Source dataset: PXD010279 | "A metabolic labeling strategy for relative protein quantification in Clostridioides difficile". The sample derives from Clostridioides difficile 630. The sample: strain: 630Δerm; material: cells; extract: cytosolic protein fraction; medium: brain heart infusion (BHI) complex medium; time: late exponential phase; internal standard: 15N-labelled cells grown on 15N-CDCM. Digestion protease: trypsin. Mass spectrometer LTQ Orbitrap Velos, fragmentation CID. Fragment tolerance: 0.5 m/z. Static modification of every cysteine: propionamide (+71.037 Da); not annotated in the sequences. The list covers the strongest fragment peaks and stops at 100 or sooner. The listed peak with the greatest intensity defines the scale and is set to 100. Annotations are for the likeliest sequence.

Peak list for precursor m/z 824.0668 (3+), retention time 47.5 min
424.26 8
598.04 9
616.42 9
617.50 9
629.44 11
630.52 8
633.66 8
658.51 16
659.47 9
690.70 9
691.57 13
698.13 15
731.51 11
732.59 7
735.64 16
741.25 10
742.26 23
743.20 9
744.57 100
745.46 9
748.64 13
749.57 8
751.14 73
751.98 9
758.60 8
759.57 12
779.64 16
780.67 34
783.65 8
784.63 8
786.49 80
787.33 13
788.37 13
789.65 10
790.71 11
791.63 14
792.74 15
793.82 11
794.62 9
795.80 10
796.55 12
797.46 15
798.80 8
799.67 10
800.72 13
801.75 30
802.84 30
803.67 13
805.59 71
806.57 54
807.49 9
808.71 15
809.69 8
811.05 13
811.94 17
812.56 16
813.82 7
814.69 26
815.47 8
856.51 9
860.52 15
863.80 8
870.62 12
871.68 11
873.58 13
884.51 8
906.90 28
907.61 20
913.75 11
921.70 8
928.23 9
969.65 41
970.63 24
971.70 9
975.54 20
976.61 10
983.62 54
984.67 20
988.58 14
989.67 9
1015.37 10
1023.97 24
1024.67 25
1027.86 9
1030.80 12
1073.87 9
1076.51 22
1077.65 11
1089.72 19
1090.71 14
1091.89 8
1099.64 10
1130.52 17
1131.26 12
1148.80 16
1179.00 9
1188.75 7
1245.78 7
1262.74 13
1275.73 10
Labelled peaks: 424.26 [b4]; 616.42 [y5]; 633.66 [b12++]; 658.51 [b6]; 698.13 [b13++]; 731.51 [y6]; 744.57 [y13++]; 748.64 [b14++]; 786.49 [y21+++]; 860.52 [y7]; 870.62 [b16++]; 884.51 [b8]; 906.90 [y16++]; 928.23 [b17++]; 975.54 [y8 or y17++]; 983.62 [b9]; 984.67 [b9 isotope]; 1023.97 [y18++]; 1073.87 [y19++]; 1076.51 [y9]; 1077.65 [y9 isotope]; 1130.52 [y20++]; 1148.80 [b21++]; 1188.75 [y10-NH3]; 1262.74 [y11]
Best candidate: IPNVPHPEVPQGETDEDNVEVR (0.99)
Modified residues: none | Elemental formula: C105H164N30O39 | Calculated monoisotopic mass: 2469.1772 Da | Error: +0.6 ppm | Explained intensity: 33% | Order taken from the database: P5-H6, P7-E8, P10-Q11, N18-V21